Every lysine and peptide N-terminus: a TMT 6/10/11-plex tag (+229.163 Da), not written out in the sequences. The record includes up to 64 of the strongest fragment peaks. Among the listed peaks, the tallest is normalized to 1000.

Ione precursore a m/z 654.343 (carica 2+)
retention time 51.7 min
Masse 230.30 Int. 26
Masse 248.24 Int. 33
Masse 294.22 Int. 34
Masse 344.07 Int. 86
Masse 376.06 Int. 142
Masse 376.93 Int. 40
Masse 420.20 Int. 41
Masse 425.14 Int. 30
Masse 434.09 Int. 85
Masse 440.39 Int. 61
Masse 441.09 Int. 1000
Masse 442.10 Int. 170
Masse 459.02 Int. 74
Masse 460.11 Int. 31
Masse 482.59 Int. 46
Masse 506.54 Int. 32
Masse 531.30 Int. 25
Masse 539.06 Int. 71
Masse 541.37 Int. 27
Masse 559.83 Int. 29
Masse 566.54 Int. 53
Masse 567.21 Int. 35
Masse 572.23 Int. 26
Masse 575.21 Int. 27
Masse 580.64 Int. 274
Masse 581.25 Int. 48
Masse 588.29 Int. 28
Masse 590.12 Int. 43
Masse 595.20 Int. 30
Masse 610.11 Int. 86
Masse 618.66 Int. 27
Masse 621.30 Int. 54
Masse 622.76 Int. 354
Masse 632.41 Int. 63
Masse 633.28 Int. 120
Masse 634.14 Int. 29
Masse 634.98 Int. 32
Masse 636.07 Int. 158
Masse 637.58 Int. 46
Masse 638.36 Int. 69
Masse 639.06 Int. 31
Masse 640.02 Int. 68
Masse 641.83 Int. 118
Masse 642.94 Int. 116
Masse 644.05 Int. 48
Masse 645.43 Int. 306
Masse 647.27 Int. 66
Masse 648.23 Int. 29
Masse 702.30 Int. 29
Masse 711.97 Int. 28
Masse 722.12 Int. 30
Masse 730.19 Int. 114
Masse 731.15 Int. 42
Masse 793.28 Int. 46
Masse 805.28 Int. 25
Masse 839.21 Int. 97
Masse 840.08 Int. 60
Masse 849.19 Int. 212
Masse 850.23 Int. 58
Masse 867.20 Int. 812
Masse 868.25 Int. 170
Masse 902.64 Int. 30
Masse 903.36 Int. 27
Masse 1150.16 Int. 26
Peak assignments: y4 (441.09), b6 (867.20), p-H2O²⁺ (645.43), b9²⁺ (580.64), y8 (849.19), b6+i (868.25), b5 (730.19), a6 (839.21), b1 or y3 (344.07), b6²⁺ (434.09), b2 (459.02), y6-H2O (647.27), b5+i (731.15), b2+i (460.11), y6-H2O+i (648.23), b3 (572.23)
Peptide call: NDIASHPPVE
Estimated confidence: 99%
Chemical formula: C54[13C]4H91N14[15N]O19
Bond coverage: 5 of 9
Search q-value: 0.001
Precursor neutral mass: 1306.671 Da
Termini: one end was not made by the enzyme
Order not shown by the fragments: N1-D2, A4-S5, P7-V9

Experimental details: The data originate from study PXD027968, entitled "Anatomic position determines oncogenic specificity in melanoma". The analysed material came from Homo sapiens. The sample: strain: WM3918; material: melanoma cells; genotype: CRKL overexpression; extract: anti-V5 immunoprecipitation; multiplexed groups: V5-tagged CRKL bait (6 replicates) and untagged CRKL control (5 replicates). Digestion protease: trypsin. Fragment spectra were generated by CID and measured on Orbitrap Fusion Lumos. MS2 resolution: low (0.5 m/z tolerance).